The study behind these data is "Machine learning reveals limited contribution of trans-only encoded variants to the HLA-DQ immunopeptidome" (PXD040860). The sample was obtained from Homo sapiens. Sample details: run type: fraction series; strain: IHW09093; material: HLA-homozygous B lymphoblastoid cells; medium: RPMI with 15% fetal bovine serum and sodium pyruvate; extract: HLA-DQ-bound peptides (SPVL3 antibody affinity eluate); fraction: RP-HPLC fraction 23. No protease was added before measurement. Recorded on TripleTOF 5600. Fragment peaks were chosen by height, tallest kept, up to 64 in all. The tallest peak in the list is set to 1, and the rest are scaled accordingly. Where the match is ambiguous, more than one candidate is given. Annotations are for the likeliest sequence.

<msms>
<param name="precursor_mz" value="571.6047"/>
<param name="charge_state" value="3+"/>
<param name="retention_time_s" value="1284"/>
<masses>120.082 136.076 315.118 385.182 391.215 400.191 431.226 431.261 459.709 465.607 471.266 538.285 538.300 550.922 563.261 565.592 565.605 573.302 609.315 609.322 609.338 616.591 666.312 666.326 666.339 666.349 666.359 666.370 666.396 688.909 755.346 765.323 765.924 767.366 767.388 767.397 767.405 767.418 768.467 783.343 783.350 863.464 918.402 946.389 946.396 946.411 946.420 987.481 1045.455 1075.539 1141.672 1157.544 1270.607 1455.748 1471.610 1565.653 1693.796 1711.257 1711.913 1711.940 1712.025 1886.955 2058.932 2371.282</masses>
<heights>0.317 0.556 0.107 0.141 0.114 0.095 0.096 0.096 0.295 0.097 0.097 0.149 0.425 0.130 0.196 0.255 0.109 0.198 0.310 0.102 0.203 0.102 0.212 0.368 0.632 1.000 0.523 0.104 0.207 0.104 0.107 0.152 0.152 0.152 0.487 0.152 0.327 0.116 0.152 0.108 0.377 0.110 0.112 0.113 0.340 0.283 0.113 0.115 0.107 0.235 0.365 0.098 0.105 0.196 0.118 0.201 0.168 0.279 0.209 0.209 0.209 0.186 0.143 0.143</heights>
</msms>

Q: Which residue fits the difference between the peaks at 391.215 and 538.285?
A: The residue mass of phenylalanine (F) is 147.068, which matches the gap of 147.070.

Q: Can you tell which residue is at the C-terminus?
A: Leucine or isoleucine, L/I.

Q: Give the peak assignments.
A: 391.215 -> y3 +RCL, 538.285 -> y4 +F, 609.315 -> y5 +A, 666.339 -> y6 +G, 767.388 -> y7 +T, 987.481 -> y9 +GY, 400.191 -> b3 +NER, 563.261 -> b4 +Y, 783.343 -> b6 +YG, 946.411 -> b7 +Y, 765.323 -> b6-H2O, 755.346 -> a6, 565.592 -> precursor-H2O+++, 120.082 -> imm(F), 136.076 -> imm(Y)

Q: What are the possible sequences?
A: NERYYGYTGAFRCL
Confidence in the match: 0.90